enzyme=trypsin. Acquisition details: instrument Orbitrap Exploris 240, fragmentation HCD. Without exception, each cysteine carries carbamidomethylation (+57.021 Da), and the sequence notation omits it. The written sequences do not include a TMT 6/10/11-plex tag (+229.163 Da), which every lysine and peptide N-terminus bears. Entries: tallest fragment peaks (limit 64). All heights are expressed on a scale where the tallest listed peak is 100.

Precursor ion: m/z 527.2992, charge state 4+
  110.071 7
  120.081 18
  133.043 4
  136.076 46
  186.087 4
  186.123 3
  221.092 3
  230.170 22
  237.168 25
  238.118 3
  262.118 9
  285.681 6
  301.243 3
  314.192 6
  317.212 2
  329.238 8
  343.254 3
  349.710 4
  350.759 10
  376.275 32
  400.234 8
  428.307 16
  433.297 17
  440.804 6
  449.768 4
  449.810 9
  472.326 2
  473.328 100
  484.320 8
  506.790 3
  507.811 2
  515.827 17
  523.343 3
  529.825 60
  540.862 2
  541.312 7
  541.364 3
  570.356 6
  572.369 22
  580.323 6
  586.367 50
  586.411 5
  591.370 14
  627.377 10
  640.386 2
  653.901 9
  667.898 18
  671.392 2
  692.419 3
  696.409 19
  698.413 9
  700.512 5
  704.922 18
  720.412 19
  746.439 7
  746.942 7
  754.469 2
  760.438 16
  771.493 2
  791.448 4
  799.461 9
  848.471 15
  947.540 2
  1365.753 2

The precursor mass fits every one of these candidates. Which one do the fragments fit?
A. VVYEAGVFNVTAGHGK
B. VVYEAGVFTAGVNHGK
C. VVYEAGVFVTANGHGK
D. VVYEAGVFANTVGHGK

Answer: A (VVYEAGVFNVTAGHGK).

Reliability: confident, 99%
Annotation:
110.071 → immonium H
120.081 → immonium F
136.076 → immonium Y
230.170 → whole tag
285.681 → y3++
301.243 → a1
314.192 → y4++
329.238 → b1
349.710 → y5++
376.275 → y1
400.234 → y6++
428.307 → b2
433.297 → y2
449.768 → y7++
506.790 → y8++
570.356 → y3
580.323 → y9++
591.370 → b3
627.377 → y4
692.419 → a4
698.413 → y5
720.412 → b4
791.448 → b5
799.461 → y6
848.471 → b6
947.540 → b7